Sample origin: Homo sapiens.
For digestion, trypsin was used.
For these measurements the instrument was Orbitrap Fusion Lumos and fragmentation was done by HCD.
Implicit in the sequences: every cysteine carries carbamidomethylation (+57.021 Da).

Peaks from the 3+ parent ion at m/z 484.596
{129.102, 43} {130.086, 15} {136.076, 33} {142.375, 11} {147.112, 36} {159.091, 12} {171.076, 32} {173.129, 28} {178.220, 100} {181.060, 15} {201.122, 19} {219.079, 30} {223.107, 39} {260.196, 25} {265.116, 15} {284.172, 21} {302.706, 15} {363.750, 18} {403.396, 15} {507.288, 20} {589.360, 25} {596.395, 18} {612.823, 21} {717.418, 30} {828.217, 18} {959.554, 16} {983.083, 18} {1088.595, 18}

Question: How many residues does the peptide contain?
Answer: 11 residues long.

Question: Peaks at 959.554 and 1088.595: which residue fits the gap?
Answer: A difference of 129.041 is observed; it matches glutamate (E), residue mass 129.043.

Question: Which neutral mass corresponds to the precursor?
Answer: 1450.766 Da, i.e. (m/z − 1.00728) × 3.

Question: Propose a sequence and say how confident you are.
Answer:
1. LSYEK[GG]QDTLLK, probability 99%

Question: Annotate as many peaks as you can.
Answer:
mz,ion
129.102,y(1)-H2O
147.112,y(1)
136.076,imm(Y)
717.418,y(6)
173.129,a(2)
260.196,y(2)
589.360,y(5)
201.122,b(2)
1088.595,y(8)
959.554,y(7)
130.086,y(1)-NH3